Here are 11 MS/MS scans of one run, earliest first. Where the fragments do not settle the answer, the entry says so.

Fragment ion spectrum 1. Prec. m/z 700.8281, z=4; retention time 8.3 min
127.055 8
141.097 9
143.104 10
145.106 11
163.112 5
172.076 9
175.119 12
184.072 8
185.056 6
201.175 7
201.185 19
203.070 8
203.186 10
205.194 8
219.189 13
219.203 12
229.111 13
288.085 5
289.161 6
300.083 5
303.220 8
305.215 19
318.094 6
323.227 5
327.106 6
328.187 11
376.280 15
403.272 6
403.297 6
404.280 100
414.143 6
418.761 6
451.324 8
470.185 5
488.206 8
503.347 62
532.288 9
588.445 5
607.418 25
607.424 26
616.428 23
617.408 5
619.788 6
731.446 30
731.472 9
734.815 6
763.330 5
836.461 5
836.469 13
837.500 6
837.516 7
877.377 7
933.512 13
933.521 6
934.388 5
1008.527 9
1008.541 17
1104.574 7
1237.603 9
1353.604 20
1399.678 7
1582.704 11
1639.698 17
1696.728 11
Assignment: [+304.2054]-VVLDSDGGGGGGGDDDDGDGGDK[+304.2054]R
Est. probability: 0.99
Precursor error: -6.1 ppm
Intensity explained: 52%
Peak identities: 175.12 is y1 | 607.42 is y2 | 1008.54 is y7 | 619.79 is y9 2+ | 1353.60 is y10 | 734.82 is y11 2+ | 763.33 is y12 2+ | 1582.70 is y13 | 1639.70 is y14 | 1696.73 is y15 | 877.38 is y16 2+ | 934.39 is y18 2+ | 404.28 is b1 | 503.35 is b2 | 616.43 is b3 | 731.47 is b4 | 933.52 is b6 | 1104.57 is b9 | 933.51 is y6-H2O | 376.28 is a1 | 588.45 is a3 | 300.08 is internal DSD-H2O | 318.09 is internal DSD | 328.19 is internal VLD

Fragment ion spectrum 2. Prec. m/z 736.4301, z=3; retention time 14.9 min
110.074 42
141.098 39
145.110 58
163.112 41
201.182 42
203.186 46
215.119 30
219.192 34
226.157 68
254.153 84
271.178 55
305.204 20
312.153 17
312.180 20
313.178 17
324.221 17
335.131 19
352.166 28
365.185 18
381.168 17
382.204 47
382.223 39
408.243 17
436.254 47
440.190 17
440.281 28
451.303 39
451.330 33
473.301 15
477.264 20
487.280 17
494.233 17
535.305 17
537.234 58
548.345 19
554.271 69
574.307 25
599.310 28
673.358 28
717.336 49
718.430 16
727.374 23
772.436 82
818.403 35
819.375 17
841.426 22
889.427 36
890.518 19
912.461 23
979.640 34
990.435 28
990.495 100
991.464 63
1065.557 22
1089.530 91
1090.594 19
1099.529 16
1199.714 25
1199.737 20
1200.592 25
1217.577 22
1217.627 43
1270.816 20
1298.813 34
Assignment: [+304.2054]-K[+304.2054]LEYGVHVVSGTPGR
Est. probability: 0.90
Precursor error: +0.1 ppm
Intensity explained: 13%
Peak identities: 673.36 is y7 | 772.44 is y8 | 979.64 is b3 | 1199.71 is b5 | 1298.81 is b6 | 718.43 is b7 2+ | 727.37 is y14-NH3 2+ | 110.07 is Imm-H

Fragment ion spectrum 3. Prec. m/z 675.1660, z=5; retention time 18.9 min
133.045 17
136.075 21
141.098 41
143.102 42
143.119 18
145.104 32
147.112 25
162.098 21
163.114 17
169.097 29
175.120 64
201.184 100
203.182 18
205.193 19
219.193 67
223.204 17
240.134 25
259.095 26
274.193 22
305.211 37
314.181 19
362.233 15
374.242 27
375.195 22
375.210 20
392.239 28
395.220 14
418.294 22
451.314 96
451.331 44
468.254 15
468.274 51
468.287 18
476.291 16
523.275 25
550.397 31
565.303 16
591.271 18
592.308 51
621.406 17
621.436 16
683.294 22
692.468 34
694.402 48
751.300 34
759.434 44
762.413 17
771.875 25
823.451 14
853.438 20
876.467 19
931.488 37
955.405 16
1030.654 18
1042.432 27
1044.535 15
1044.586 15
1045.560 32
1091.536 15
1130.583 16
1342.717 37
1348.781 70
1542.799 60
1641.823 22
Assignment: [+304.2054]-YPDDK[+304.2054]DAEVAGSAAAGSGAPAAVAAVK[+304.2054]
Est. probability: 0.90
Precursor error: -5.9 ppm
Intensity explained: 21%
Peak identities: 451.31 is y1 | 550.40 is y2 | 621.44 is y3 | 692.47 is y4 | 1030.65 is y8 | 468.27 is b1 | 1342.72 is b6 | 1542.80 is b8 | 876.47 is b11-H2O 2+ | 240.13 is internal APA | 136.08 is Imm-Y

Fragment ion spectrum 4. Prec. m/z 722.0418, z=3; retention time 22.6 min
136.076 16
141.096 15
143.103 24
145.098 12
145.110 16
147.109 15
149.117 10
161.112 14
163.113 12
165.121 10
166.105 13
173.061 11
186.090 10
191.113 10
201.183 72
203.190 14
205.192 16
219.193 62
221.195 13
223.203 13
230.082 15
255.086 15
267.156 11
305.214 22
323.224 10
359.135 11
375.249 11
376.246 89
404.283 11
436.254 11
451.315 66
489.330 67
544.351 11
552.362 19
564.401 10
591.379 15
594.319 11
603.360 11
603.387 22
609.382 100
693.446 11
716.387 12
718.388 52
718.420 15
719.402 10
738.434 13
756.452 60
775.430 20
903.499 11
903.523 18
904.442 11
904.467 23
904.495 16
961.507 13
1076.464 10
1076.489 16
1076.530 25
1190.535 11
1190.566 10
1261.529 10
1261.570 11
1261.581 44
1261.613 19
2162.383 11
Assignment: [+304.2054]-ALNDGEGDNAFFGTK[+304.2054]
Est. probability: 0.99
Precursor error: -1.0 ppm
Intensity explained: 46%
Peak identities: 451.32 is y1 | 552.36 is y2 | 609.38 is y3 | 756.45 is y4 | 903.52 is y5 | 376.25 is b1 | 489.33 is b2 | 603.39 is b3 | 775.43 is b5 | 904.47 is b6 | 961.51 is b7 | 1076.53 is b8 | 1190.57 is b9 | 1261.58 is b10 | 591.38 is y3-H2O | 738.43 is y4-H2O | 305.21 is cleaved tag

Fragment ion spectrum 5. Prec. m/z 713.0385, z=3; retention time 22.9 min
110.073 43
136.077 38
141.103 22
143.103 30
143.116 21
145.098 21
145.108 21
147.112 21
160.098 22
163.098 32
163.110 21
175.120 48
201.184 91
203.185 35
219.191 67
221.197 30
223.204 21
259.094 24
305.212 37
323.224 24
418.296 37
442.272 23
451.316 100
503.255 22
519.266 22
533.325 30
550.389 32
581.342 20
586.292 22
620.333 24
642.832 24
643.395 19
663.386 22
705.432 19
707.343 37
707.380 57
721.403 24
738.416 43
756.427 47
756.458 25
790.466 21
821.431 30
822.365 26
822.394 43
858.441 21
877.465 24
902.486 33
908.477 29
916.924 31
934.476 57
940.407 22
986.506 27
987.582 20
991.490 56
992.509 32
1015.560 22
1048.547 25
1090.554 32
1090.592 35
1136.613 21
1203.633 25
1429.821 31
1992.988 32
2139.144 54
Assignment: [+304.2054]-IDATGNGGVIIDSGTSVTR
Est. probability: 0.90
Precursor error: -18.4 ppm
Intensity explained: 15%
Peak identities: 175.12 is y1 | 620.33 is y6 | 707.38 is y7 | 822.39 is y8 | 1048.55 is y10 | 418.30 is b1 | 533.33 is b2 | 305.21 is cleaved tag

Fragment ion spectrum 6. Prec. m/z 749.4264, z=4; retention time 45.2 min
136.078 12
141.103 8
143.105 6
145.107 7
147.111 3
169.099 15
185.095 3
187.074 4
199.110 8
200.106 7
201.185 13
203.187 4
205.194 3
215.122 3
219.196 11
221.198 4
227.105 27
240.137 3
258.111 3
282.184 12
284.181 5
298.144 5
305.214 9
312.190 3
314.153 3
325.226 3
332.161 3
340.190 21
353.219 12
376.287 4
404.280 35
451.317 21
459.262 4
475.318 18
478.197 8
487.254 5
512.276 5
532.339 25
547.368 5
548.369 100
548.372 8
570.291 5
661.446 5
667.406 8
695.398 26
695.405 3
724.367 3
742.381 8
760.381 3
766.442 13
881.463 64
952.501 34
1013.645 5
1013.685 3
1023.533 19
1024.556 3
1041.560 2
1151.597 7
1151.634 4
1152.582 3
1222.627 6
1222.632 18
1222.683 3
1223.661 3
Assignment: [+304.2054]-VAGYADAAQAPELFTTAPALAIPK[+304.2054]
Est. probability: 0.99
Precursor error: +2.6 ppm
Intensity explained: 46%
Peak identities: 451.32 is y1 | 548.37 is y2 | 661.45 is y3 | 404.28 is b1 | 475.32 is b2 | 532.34 is b3 | 695.41 is b4 | 766.44 is b5 | 881.46 is b6 | 952.50 is b7 | 1023.53 is b8 | 1151.60 is b9 | 1222.63 is b10 | 1223.66 is y21-NH3 2+ | 376.29 is a1 | 667.41 is a4 | 353.22 is internal APAL | 487.25 is internal PELF | 136.08 is Imm-Y | 305.21 is cleaved tag

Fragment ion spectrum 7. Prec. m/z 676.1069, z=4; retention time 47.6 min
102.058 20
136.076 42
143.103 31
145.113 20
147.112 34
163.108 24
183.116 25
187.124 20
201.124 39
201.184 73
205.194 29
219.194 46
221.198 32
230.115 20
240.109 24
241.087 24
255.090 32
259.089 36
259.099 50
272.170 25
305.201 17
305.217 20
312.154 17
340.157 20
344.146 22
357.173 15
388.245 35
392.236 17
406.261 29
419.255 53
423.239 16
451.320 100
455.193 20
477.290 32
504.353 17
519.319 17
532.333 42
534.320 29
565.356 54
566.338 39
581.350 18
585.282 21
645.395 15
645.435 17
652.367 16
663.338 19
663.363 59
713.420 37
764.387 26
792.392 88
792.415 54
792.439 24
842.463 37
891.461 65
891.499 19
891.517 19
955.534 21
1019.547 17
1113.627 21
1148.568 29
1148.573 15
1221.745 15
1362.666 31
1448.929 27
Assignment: [+304.2054]-TAGEEVQEVDIISAIEFDK[+304.2054]
Est. probability: 0.99
Precursor error: -12.4 ppm
Intensity explained: 31%
Peak identities: 451.32 is y1 | 566.34 is y2 | 713.42 is y3 | 842.46 is y4 | 955.53 is y5 | 1113.63 is y7 | 406.26 is b1 | 477.29 is b2 | 534.32 is b3 | 663.36 is b4 | 792.42 is b5 | 891.46 is b6 | 1019.55 is b7 | 1148.57 is b8 | 1362.67 is b10 | 344.15 is internal EVD

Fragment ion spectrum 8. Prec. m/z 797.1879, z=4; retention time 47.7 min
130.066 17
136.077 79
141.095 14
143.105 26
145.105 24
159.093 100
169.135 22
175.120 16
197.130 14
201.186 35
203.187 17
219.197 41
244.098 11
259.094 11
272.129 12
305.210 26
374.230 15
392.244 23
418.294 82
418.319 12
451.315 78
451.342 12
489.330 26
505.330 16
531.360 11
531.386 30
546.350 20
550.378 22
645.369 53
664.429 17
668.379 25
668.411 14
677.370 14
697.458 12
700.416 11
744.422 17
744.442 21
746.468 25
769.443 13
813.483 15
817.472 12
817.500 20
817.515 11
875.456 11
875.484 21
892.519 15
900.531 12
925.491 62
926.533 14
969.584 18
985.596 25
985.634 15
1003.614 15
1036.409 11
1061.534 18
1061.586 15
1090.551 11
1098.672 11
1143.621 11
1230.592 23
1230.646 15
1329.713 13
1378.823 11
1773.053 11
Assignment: [+304.2054]-EGWIVGK[+304.2054]PAILLYTSDAGESWER
Est. probability: 0.45
Could also be: [+304.2054]-LAVLSSEESRSEGHVSDSQK[+304.2054]K[+304.2054] - 0.10
The fragments do not clearly separate these candidates.
Peak identities (best match): 175.12 is y1 | 677.37 is b3 | 1378.82 is b7 | 1773.05 is b11 | 136.08 is Imm-Y | 159.09 is Imm-W

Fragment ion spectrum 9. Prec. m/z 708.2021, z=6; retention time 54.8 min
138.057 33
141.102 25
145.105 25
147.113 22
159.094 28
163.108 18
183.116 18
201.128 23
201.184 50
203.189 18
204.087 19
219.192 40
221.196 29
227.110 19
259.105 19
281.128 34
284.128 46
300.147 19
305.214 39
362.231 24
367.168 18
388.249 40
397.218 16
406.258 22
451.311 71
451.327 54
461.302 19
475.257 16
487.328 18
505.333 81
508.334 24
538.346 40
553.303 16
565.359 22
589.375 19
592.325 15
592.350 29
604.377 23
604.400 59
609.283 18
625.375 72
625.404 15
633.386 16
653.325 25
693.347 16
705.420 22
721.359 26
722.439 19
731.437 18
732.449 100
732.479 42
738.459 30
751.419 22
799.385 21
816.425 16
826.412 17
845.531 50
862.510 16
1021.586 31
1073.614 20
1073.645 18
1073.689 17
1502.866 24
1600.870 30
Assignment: [+304.2054]-TVVQIIDPSNTPNSLGTTFMMDNVLTEGPELSSK[+304.2054]
Est. probability: 0.90
Precursor error: -3.9 ppm
Intensity explained: 31%
Peak identities: 451.31 is y1 | 538.35 is y2 | 625.38 is y3 | 738.46 is y4 | 1021.59 is y7 | 406.26 is b1 | 505.33 is b2 | 604.40 is b3 | 732.45 is b4 | 845.53 is b5 | 1073.65 is b7

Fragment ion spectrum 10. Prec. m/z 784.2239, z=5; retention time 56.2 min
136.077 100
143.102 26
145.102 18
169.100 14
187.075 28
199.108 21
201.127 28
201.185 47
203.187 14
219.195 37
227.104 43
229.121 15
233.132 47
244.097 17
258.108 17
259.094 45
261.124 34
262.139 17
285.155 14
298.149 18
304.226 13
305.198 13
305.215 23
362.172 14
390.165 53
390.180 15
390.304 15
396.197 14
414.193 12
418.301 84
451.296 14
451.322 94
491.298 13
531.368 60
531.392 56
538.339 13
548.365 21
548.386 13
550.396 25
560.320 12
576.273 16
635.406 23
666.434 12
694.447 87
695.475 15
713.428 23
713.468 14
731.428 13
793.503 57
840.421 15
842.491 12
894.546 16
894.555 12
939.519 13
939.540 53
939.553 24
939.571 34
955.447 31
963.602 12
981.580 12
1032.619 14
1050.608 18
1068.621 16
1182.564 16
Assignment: [+304.2054]-LLYVTSSYGSDIPYEVSSSVELNGLPEYVK[+304.2054]
Est. probability: 0.90
Precursor error: +8.6 ppm
Intensity explained: 39%
Peak identities: 451.32 is y1 | 550.40 is y2 | 842.49 is y4 | 939.54 is y5 | 418.30 is b1 | 694.45 is b3 | 793.50 is b4 | 894.56 is b5 | 981.58 is b6 | 1068.62 is b7 | 1050.61 is b7-H2O | 390.30 is a1 | 285.16 is internal LNG | 390.17 is internal PYE | 136.08 is Imm-Y | 305.22 is cleaved tag

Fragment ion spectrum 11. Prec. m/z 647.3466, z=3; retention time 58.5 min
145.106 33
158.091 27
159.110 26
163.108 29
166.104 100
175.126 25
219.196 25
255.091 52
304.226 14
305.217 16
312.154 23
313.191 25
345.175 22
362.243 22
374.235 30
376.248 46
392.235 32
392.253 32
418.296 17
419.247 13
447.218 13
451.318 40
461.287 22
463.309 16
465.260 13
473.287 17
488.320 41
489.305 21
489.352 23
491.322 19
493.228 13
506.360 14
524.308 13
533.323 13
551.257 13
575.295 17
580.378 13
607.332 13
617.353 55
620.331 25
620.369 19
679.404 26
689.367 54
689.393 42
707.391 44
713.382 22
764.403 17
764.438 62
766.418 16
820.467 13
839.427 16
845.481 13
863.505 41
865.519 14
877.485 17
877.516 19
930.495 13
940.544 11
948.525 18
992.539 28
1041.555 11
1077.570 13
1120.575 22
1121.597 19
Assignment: [+304.2054]-SVESLGAEVFESLIR
Est. probability: 0.99
Precursor error: -20.1 ppm
Intensity explained: 32%
Peak identities: 488.32 is y4 | 617.35 is y5 | 764.44 is y6 | 863.51 is y7 | 992.54 is y8 | 392.25 is b1 | 491.32 is b2 | 707.39 is b4 | 820.47 is b5 | 877.49 is b6 | 948.53 is b7 | 1077.57 is b8 | 158.09 is y1-NH3 | 845.48 is y7-H2O | 766.42 is y14-NH3 2+ | 689.37 is b4-H2O | 463.31 is a2

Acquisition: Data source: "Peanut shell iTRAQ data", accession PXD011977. Organism: Arachis hypogaea. Experimental condition: run type: fraction series; material: shell; extract: high-pH reversed-phase peptide fraction; itraq channels: mixed treatment conditions. Cleaved with trypsin. Acquisition instrument: TripleTOF 5600.